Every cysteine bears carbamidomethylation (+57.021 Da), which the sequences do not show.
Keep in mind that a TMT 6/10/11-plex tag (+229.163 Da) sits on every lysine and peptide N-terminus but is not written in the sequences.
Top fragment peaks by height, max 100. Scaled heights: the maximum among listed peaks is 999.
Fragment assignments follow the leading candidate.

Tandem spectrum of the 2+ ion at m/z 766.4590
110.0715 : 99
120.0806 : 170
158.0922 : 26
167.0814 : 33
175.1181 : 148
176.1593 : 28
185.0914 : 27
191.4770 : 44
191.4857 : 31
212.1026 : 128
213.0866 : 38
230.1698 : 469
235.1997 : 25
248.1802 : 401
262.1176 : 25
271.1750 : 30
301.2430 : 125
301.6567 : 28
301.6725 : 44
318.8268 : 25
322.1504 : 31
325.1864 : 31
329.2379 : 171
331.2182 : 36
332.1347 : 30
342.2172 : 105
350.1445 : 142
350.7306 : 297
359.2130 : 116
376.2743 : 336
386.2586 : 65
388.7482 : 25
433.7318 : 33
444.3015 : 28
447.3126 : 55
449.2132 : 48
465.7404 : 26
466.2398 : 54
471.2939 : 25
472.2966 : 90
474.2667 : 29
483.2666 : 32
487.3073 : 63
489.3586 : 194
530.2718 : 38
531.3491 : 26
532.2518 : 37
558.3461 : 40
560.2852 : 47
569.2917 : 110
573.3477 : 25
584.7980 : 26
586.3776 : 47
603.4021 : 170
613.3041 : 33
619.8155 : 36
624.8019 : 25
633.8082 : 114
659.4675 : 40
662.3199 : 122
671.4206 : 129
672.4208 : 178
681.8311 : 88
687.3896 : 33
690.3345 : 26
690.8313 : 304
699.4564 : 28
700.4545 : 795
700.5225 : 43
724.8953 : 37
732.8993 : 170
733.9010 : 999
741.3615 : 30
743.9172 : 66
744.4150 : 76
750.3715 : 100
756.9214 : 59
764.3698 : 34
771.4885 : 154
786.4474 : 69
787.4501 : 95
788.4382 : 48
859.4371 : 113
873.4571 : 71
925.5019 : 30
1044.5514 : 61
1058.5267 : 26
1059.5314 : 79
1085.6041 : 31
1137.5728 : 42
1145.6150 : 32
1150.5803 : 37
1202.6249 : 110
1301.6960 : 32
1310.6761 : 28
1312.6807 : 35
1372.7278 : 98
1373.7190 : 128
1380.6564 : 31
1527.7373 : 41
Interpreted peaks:
230.1698	cleaved tag
331.2182	a(1)
359.2130	b(1)
376.2743	y(1)
444.3015	a(2)
447.3126	y(2)
472.2966	b(2)
659.4675	y(4)
687.3896	b(4)
873.4571	b(6)
1085.6041	b(8)
Candidates, best first:
1) ELSQADVIAK (prob. 0.90)
Backbone bonds with an ion: 6 of 9 | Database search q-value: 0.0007 | Residues the ladder does not order: S3-Q4, A5-D6, V7-I8
Likely co-fragmented peptide: VGTAADDAAGLAIR (2+, m/z 765.43): y(1) 175.1181, b(2) 386.2586, b(3) 487.3073, b(4) 558.3461, y(7) 671.4206, y(8) 786.4474, b(7) 859.4371, b(10) 1058.5267

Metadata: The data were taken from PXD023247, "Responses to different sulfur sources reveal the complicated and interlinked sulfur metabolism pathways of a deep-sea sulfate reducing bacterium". organism=Oceanidesulfovibrio marinus. Conditions of this sample: run type: fraction series; strain: CS1; material: cells. Protease for the digest: trypsin. MS/MS on Q Exactive Plus, fragmentation by HCD.